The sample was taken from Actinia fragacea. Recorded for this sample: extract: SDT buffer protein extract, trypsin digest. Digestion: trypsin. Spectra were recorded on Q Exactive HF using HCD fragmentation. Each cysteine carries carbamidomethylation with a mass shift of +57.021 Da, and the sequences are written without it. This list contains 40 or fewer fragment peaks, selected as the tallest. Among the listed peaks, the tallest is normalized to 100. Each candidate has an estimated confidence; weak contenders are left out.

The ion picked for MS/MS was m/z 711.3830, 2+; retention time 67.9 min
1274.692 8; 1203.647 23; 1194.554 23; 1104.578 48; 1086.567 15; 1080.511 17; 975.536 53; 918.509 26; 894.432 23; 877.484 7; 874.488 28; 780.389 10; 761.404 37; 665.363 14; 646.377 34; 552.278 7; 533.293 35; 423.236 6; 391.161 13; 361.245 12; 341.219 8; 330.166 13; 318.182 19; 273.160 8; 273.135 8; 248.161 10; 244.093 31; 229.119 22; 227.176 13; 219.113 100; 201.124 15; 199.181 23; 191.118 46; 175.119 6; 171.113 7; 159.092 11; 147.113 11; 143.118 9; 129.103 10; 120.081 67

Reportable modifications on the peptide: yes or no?
No, there is none to report.

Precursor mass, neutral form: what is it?
Subtract 1.00728 from the m/z and multiply the result by 2: 1420.751 Da.

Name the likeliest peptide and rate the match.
{"FAVETLDIGDLTK": "very high"}

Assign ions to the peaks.
- 147.11: y1
- 248.16: y2
- 361.25: y3
- 533.29: y5
- 646.38: y6
- 761.40: y7
- 874.49: y8
- 975.54: y9
- 1104.58: y10
- 1203.65: y11
- 1274.69: y12
- 219.11: b2
- 318.18: b3
- 129.10: y1-H2O
- 1086.57: y10-H2O
- 191.12: a2
- 143.12: internal AV-CO
- 171.11: internal AV
- 201.12: internal VE-CO
- 229.12: internal VE
- 330.17: internal VET
- 120.08: F immonium

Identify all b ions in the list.
b2 and b3.

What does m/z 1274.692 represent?
The ion observed at m/z 1274.692 is y12. It represents the last 12 residues (AVETLDIGDLTK), charge 1+.